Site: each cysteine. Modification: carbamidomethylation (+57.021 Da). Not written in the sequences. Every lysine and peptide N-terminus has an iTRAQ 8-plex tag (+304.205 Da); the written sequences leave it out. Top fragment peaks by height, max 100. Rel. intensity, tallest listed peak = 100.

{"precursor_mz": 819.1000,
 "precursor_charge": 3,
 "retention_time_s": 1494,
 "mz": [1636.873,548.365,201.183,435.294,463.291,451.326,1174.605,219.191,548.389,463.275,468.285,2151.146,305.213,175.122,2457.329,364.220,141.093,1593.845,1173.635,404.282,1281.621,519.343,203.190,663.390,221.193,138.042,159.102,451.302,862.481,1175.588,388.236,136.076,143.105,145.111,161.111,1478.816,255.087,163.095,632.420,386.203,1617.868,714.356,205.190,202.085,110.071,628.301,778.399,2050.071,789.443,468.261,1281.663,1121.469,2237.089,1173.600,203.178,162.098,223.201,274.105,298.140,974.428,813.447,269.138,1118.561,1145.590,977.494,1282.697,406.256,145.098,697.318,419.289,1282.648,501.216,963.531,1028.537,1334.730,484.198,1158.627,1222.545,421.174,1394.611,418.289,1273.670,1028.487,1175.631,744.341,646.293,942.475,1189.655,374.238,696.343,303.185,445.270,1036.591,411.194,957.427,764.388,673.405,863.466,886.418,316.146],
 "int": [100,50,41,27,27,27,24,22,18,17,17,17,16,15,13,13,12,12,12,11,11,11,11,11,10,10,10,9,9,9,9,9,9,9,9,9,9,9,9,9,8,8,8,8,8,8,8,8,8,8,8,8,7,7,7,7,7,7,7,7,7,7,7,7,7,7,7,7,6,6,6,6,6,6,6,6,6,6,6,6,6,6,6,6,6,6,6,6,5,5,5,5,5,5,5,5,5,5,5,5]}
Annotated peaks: -
Ranking: unknown
Precursor neutral mass: 2454.278 Da

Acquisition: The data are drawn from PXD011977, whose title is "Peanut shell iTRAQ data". The sample under study is from Arachis hypogaea. Experimental condition: run type: fraction series; material: shell; extract: high-pH reversed-phase peptide fraction; itraq channels: mixed treatment conditions. The digestion used trypsin. Acquisition instrument: TripleTOF 5600.